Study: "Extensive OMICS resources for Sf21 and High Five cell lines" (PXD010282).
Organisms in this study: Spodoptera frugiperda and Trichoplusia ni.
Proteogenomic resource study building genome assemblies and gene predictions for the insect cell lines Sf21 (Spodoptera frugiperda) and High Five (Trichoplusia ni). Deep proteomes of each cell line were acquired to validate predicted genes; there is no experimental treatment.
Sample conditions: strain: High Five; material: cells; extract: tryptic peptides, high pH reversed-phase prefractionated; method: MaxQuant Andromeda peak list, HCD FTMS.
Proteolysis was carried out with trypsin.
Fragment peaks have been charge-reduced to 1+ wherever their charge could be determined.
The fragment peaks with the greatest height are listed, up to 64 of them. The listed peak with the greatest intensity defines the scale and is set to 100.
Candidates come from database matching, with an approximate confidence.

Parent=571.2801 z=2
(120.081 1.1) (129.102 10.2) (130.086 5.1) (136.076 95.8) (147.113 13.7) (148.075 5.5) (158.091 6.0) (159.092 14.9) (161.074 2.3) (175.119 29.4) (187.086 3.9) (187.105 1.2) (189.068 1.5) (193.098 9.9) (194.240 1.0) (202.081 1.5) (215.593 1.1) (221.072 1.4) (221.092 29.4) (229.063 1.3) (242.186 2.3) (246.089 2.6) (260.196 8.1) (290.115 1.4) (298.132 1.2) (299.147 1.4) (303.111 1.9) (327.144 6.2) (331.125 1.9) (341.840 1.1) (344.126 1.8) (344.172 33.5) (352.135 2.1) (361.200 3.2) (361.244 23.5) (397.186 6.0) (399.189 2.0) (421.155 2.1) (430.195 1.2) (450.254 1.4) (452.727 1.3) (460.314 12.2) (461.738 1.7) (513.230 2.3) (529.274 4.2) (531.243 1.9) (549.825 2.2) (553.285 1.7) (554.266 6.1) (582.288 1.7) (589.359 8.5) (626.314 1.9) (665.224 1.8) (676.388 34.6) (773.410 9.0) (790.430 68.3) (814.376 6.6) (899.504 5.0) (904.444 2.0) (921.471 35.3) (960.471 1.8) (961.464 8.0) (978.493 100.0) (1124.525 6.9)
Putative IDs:
#1 YGMNSEVTIK | high, 99%
Modified residues: none
Precursor error: -2.5 ppm
Intensity explained: 74%
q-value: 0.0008
Stretches of unproven order: none
Annotation:
978.49 y9
136.08 imm(Y)
790.43 y7
921.47 y8
676.39 y6
221.09 b2
361.24 y3
147.11 y1
460.31 y4
129.10 y1-H2O
193.10 a2
773.41 y7-NH3
589.36 y5
260.20 y2
961.46 y9-NH3
130.09 y1-NH3
246.09 internal MN
242.19 y2-H2O
161.07 internal GM-CO
352.14 b3
904.44 y8-NH3
303.11 internal GMN
331.13 internal NSE
665.22 b6-NH3
189.07 internal GM
202.08 internal NS
452.73 y8-NH3++
430.20 internal NSEV